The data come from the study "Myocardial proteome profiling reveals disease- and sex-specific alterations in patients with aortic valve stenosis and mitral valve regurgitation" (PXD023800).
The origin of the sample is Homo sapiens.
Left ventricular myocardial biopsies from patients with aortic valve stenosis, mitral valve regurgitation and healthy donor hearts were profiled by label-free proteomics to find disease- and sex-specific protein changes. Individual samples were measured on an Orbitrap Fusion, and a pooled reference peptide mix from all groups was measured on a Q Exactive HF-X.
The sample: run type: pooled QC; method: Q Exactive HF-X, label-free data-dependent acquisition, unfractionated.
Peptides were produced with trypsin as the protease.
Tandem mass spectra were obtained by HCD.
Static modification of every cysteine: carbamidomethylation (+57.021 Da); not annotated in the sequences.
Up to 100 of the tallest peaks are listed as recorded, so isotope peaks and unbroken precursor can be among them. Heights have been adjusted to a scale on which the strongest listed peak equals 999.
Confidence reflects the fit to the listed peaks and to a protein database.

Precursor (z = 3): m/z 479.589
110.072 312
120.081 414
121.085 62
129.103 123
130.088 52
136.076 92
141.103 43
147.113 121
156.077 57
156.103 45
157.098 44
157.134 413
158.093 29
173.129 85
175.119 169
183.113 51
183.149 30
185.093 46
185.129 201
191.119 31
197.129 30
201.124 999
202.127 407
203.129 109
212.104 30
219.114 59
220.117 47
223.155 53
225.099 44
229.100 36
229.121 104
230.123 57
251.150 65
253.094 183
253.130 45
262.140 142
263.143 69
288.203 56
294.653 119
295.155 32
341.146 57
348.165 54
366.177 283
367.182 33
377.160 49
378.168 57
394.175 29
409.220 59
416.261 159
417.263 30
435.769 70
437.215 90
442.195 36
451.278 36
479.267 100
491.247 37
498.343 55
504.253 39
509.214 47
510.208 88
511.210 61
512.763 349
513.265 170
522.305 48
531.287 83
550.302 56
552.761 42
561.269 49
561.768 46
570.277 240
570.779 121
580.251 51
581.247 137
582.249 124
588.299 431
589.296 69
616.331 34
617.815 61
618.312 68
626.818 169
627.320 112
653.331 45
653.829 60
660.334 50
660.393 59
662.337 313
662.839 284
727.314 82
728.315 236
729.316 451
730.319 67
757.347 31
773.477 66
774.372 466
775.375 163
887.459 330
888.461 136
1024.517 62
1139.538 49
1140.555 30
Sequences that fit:
1. LAIDHLNEDQLR, probability 0.99
Modified residues: none
Formula: C61H101N19O21
Monoisotopic mass: 1435.7419 Da
Intensity explained: 45%
Bonds covered: 11 of 11
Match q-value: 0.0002
Source protein: Troponin T, cardiac muscle (TNNT2, P45379)
Protein's organism: Homo sapiens
Observed mass: 1435.745 Da
Specificity: one end was not made by the enzyme
Residues whose order the peaks leave open: none
Matched peaks: y1 +R 175.119 | y2 +L 288.203 | y3 +Q 416.261 | y4 +D 531.287 | y5 +E 660.334 | y6 +N 774.372 | y7 +L 887.459 | y8 +H 1024.517 | y8²⁺ 512.763 | y9 +D 1139.538 | y9²⁺ 570.277 | y10²⁺ +I 626.818 | y11²⁺ +A 662.337 | b2 +LA 185.129 | b5 +IDH 550.302 | y1-NH3 158.093 | y6-NH3 757.347 | y8-NH3²⁺ 504.253 | y9-H2O²⁺ 561.269 | y10-H2O²⁺ 617.815 | y11-H2O²⁺ 653.331 | y11-NH3²⁺ 653.829 | a2 157.134 | a5 522.305 | internal IDH 366.177 | internal AIDH 437.215 | imm H 110.072 | internal IDH 13C 367.182 | y3 13C 417.263 | y8²⁺ 13C 513.265 | y9-H2O²⁺ 13C 561.768 | y9²⁺ 13C 570.779 | y10-H2O²⁺ 13C 618.312 | y10²⁺ 13C 627.320 | y11²⁺ 13C 662.839 | y6 13C 775.375 | y7 13C 888.461